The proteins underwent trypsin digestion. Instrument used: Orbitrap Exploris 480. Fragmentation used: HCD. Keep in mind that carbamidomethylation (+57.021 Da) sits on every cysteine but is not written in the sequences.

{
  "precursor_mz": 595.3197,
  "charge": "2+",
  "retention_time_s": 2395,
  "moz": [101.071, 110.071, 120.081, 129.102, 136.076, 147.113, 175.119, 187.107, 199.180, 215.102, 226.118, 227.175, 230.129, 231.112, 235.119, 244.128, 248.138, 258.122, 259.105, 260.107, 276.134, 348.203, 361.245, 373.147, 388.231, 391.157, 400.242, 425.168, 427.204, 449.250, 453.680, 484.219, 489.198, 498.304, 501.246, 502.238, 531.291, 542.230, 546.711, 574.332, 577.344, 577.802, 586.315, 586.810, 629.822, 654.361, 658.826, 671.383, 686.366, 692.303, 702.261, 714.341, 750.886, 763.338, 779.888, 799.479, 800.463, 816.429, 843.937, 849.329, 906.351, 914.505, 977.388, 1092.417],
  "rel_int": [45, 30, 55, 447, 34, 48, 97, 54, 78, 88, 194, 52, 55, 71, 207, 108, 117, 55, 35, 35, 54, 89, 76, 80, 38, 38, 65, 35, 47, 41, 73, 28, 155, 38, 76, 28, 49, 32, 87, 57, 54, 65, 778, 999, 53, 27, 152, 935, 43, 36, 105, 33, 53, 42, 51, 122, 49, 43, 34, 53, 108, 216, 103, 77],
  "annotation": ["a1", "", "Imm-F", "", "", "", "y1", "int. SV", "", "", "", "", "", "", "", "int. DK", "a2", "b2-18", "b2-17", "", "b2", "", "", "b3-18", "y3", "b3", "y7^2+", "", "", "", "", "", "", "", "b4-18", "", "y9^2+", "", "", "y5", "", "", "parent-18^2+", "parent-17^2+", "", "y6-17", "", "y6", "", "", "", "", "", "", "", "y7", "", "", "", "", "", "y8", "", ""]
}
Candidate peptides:
#1 QFDKPSVVNR	secure
Modified residues: none
Molecular formula: C52H84N16O16
Calculated mass: 1188.6251 Da
Precursor mass error: -0.2 ppm
Explained intensity: 56%
Backbone bonds with an ion: 7 of 9
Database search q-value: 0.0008
Species: Bacteroides intestinalis
Termini: one end was not made by the enzyme
Residues the ladder does not order: S6-V7, V8-N9